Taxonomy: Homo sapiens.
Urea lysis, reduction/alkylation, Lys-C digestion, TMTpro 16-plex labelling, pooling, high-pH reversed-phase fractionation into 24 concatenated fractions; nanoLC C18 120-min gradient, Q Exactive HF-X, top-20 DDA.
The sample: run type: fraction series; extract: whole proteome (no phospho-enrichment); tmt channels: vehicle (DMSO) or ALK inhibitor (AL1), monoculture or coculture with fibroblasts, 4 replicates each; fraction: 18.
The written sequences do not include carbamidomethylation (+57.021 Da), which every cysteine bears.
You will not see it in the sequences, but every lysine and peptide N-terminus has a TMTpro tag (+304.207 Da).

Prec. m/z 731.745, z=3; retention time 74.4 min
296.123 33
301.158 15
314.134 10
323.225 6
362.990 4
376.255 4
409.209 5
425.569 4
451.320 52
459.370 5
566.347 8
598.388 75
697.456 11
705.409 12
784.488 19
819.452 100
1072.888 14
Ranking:
1. ASELNPESIYSVFK at M+1, 0.99
Modifications: only the fixed ones
Explained intensity: 84%
Backbone bonds with an ion: 7 of 13
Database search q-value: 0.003
Protein: Superkiller complex protein 3 (SKIC3, Q6PGP7)
Residues: 624-637
Organism: Homo sapiens
Order taken from the database: S2-L4, P6-Y10
Ion assignments:
819.452 b5
598.388 y2
451.320 y1
296.123 int. PES-H2O
784.488 y4
705.409 b4
697.456 y3
314.134 int. PES
376.255 b1